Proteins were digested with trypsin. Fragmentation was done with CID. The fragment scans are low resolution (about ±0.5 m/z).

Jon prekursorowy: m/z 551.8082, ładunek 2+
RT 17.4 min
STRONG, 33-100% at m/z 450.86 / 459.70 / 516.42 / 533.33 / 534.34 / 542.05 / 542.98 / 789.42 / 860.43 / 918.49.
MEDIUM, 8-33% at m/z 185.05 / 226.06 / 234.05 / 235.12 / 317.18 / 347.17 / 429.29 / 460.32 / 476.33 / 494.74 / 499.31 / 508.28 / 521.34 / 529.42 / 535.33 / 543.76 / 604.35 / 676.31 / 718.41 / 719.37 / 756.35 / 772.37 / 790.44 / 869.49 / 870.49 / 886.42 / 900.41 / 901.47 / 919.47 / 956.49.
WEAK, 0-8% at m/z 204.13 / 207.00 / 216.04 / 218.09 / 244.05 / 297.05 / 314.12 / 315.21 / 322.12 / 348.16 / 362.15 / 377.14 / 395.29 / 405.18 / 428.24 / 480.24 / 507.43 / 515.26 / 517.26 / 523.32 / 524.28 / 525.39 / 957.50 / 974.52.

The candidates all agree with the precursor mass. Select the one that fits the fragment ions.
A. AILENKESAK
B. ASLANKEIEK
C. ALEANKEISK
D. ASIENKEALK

C fits best. Matched b and y ions by option: 7 for A, 2 for B, 16 for C and 6 for D.

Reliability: secure
Fragment matches:
* 185.05 = b_2
* 216.04 = y_2-H2O
* 234.05 = y_2
* 314.12 = b_3
* 347.17 = y_3
* 395.29 = y_7^2+
* 450.86 = y_8-H2O^2+
* 459.70 = y_8^2+
* 476.33 = y_4
* 499.31 = b_5
* 516.42 = y_9^2+
* 542.98 = precursor-H2O^2+
* 604.35 = y_5
* 718.41 = y_6
* 719.37 = y_6 isotope
* 756.35 = b_7
* 772.37 = y_7-NH3
* 789.42 = y_7
* 790.44 = y_7 isotope
* 869.49 = b_8
* 870.49 = b_8 isotope
* 901.47 = y_8-NH3
* 918.49 = y_8
* 919.47 = y_8 isotope
* 956.49 = b_9
* 957.50 = b_9 isotope